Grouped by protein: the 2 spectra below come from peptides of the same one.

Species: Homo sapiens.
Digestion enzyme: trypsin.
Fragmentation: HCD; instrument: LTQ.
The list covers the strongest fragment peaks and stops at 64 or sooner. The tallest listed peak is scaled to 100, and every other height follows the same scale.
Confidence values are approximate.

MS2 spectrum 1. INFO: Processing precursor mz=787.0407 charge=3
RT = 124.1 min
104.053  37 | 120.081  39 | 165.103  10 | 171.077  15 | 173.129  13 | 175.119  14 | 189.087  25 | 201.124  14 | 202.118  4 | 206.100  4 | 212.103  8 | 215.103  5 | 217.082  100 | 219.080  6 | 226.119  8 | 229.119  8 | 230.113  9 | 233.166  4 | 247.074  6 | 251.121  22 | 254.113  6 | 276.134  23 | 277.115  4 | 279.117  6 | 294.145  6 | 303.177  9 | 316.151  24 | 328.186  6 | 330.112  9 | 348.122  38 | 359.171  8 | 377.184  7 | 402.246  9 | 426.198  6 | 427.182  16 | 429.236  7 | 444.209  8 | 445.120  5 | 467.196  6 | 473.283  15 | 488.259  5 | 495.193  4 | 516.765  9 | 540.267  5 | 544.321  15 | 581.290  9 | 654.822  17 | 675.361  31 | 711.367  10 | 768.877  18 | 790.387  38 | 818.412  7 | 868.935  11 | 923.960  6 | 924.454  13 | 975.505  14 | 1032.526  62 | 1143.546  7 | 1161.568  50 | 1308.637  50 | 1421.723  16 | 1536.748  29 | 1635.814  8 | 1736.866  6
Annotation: 175.119 y1 +R; 303.177 y2 +Q; 402.246 y3 +V; 473.283 y4 +A; 544.321 y5 +A; 675.361 y6 +M; 790.387 y7 +D; 975.505 y8 +K[Carbamidomethyl]; 488.259 y8²⁺; 1032.526 y9 +G; 516.765 y9²⁺; 1161.568 y10 +E; 581.290 y10²⁺; 1308.637 y11 +F; 654.822 y11²⁺; 1421.723 y12 +L; 711.367 y12²⁺; 1536.748 y13 +D; 768.877 y13²⁺; 1635.814 y14 +V; 818.412 y14²⁺; 1736.866 y15 +T; 868.935 y15²⁺; 217.082 b2 +TD; 348.122 b3 +M; 495.193 b4 +F; 923.960 y16-H2O²⁺; 924.454 y16-NH3²⁺; 330.112 b3-H2O; 189.087 a2; 467.196 a4; 173.129 internal TV-CO; 201.124 internal TV; 202.118 internal QT-CO; 212.103 internal QT-H2O; 215.103 internal VD; 219.080 internal DM-CO; 229.119 internal DL; 230.113 internal QT; 247.074 internal DM; 251.121 internal MF-CO; 276.134 internal FQ; 279.117 internal MF; 316.151 internal TVD; 328.186 internal VDL; 359.171 internal FQT-H2O; 377.184 internal FQT; 429.236 internal TVDL; 444.209 internal QTVD; 104.053 Imm-M; 120.081 Imm-F
Potential peptides:
- TDMFQTVDLFEGK[Carbamidomethyl]DMAAVQR (90%)

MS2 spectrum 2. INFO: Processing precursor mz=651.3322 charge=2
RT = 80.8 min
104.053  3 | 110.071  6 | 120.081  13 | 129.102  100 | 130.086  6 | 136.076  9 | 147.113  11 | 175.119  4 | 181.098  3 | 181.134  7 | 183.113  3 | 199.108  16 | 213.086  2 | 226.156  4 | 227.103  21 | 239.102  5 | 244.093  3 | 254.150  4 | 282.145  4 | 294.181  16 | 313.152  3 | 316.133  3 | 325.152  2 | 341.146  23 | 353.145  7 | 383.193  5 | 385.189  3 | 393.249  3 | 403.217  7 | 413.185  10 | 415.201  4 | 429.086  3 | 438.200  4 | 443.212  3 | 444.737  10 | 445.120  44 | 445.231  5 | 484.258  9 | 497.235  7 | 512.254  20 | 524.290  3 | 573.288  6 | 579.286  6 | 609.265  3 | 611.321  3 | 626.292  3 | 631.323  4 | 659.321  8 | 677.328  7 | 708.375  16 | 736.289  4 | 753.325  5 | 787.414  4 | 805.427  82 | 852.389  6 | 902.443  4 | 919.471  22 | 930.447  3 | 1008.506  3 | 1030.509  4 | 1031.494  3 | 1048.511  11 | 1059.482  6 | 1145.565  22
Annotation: 147.113 y1 +K; 294.181 y2 +F; 393.249 y3 +V; 524.290 y4 +M; 611.321 y5 +S; 708.375 y6 +P; 805.427 y7 +P; 403.217 y7²⁺; 919.471 y8 +N; 1048.511 y9 +E; 1145.565 y10 +P; 573.288 y10²⁺; 254.150 b2 +[Carbamidomethyl]-VP; 383.193 b3 +E; 497.235 b4 +N; 130.086 y1-NH3; 787.414 y7-H2O; 902.443 y8-NH3; 1030.509 y9-H2O; 1031.494 y9-NH3; 129.102 a1; 226.156 a2; 199.108 internal PE-CO; 227.103 internal PE; 244.093 internal EN; 282.145 internal PPS; 316.133 internal PSM; 341.146 internal PEN; 413.185 internal PPSM; 415.201 internal PSMV; 438.200 internal PENP; 512.254 internal PPSMV; 659.321 internal PPSMVF; 104.053 Imm-M; 120.081 Imm-F
Potential peptides:
- [Carbamidomethyl]-VPENPPSMVFK (85%)

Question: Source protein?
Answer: Transgelin (TAGLN, Q01995).

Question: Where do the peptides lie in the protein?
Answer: VPENPPSMVFK (79-89), TDMFQTVDLFEGKDMAAVQR (109-128).

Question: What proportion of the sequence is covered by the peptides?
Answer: 31 of 201 residues; coverage 15%.